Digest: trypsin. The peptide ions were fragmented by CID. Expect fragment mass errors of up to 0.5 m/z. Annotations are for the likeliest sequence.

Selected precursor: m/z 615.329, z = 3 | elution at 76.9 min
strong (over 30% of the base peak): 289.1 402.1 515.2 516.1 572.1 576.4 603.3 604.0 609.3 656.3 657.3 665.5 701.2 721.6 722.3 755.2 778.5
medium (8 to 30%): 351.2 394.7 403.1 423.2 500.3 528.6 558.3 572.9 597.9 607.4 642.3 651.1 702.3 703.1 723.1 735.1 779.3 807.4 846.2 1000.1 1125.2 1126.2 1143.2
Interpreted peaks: 289.1 [y2]; 402.1 [y3]; 515.2 [y4]; 701.2 [y5]; 351.2 [y5^2]; 394.7 [y6^2]; 423.2 [b4]; 500.3 [b9^2]; 528.6 [b10^2]; 1143.2 [b11]; 572.1 [b11^2]; 665.5 [b12^2]; 722.3 [b13^2]; 778.5 [b14^2]; 656.3 [b12-H2O^2]; 609.3 [p-H2O^3]; 403.1 [y3+i]; 516.1 [y4+i]
Assignment: IPLVFDEGQGSWILNR (strong, 90%)
PTMs: none
Molecular formula: C85H130N22O24
Backbone bonds with an ion: 7 of 15